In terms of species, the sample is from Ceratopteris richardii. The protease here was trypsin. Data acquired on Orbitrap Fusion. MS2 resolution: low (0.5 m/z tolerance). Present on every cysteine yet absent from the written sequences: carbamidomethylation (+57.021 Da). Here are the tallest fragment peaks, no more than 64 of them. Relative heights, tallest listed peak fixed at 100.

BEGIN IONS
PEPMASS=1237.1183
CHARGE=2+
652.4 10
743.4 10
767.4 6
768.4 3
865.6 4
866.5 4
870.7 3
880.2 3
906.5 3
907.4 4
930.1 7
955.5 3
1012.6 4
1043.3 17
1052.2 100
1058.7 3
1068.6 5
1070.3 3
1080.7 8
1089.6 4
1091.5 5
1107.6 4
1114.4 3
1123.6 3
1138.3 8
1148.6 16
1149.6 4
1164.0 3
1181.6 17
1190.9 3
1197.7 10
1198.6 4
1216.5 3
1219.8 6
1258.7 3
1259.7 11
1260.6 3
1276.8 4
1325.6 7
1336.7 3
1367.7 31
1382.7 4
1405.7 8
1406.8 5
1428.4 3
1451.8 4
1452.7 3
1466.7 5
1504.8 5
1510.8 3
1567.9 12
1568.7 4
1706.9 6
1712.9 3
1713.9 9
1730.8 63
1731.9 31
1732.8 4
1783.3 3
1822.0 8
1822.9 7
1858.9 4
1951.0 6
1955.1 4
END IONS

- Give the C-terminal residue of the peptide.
  The residue is lysine (K).

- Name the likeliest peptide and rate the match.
  VVGDPFKPEVEQGPQVDETQFK, near certain, 99%

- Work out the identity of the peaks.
  y_18^2 (1052.2) | y_15 (1730.8) | y_15 M+1 (1731.9) | y_18-H2O^2 (1043.3) | y_10 (1148.6) | y_11-NH3 (1259.7) | b_7 (743.4) | b_11 (1197.7) | y_5 (652.4) | y_15-NH3 (1713.9) | b_17 (1822.0) | y_20^2 (1138.3) | y_12 (1405.7) | y_16^2 (930.1) | b_17 M+1 (1822.9) | b_12 (1325.6) | y_6 (767.4) | b_18 (1951.0) | b_16 (1706.9) | y_9 (1091.5) | b_10 (1068.6) | y_13 (1504.8) | y_12 M+1 (1406.8) | y_16 (1858.9) | y_10 M+1 (1149.6) | a_14 (1451.8) | b_13 (1382.7) | b_11 M+1 (1198.6) | y_7 (866.5) | y_11-NH3 M+1 (1260.6) | y_11-H2O (1258.7) | y_6 M+1 (768.4) | y_15-H2O (1712.9)

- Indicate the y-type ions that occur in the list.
  y5, y6, y7, y9, y10, y12, y13, y15, y16, y18 and y20.

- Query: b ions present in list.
  b7, b10, b11, b12, b13, b16, b17 and b18.